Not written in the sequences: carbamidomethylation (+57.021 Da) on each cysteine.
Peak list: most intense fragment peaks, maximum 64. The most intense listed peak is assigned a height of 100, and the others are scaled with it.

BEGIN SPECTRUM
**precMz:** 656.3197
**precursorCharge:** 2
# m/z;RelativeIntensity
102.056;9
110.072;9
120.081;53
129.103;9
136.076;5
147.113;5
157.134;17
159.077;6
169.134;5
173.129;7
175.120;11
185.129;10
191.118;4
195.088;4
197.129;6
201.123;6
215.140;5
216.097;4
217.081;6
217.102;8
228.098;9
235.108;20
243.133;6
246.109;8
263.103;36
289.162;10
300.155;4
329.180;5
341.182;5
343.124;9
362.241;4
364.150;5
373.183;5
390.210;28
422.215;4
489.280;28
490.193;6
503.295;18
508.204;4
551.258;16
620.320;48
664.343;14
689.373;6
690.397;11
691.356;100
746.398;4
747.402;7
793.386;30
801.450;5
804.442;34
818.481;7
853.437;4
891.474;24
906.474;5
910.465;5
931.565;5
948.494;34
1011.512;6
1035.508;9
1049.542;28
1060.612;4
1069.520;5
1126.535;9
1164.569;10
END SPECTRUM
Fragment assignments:
| m/z | ion |
|---|---|
| 175.120 | y1 +R |
| 289.162 | y3 +GG |
| 390.210 | y4 +T |
| 489.280 | y5 +V |
| 620.320 | y6 +M |
| 691.356 | y7 +A |
| 804.442 | y8 +I |
| 891.474 | y9 +S |
| 948.494 | y10 +G |
| 1049.542 | y11 +T |
| 1164.569 | y12 +D |
| 263.103 | b2 +FD |
| 364.150 | b3 +T |
| 508.204 | b5 +GS |
| 373.183 | y4-NH3 |
| 490.193 | b5-H2O |
| 235.108 | a2 |
| 157.134 | IA-CO internal |
| 159.077 | TG internal |
| 173.129 | SI-CO internal |
| 185.129 | IA internal |
| 201.123 | SI internal |
| 216.097 | TGG internal |
| 217.081 | DT internal |
| 228.098 | TGS-H2O internal |
| 246.109 | TGS internal |
| 329.180 | GSIA internal |
| 120.081 | Imm-F |
First choice: FDTGSIAMVTGGR 0.99
PTMs: none
Chemical formula: C55H90N16O19S
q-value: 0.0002
From protein: 40S ribosomal protein S4 (SMACR_05267, A0A8S9A292)
Precursor neutral mass: 1310.625 Da

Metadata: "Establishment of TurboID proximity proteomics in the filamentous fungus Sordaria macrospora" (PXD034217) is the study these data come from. Source organism: Sordaria macrospora. Experimental condition: material: mycelium; medium: Sordaria Westergaard's medium with 50 nM biotin and 40 mg/L arginine; time: 4 days growth; treatment: biotin boost 10 µM, 30 min; extract: biotin affinity purification (Strep-Tactin). Proteolysis: trypsin. Recorded on Q Exactive HF. The peak lists were processed by MaxQuant, which moves fragments of known charge to their 1+ m/z.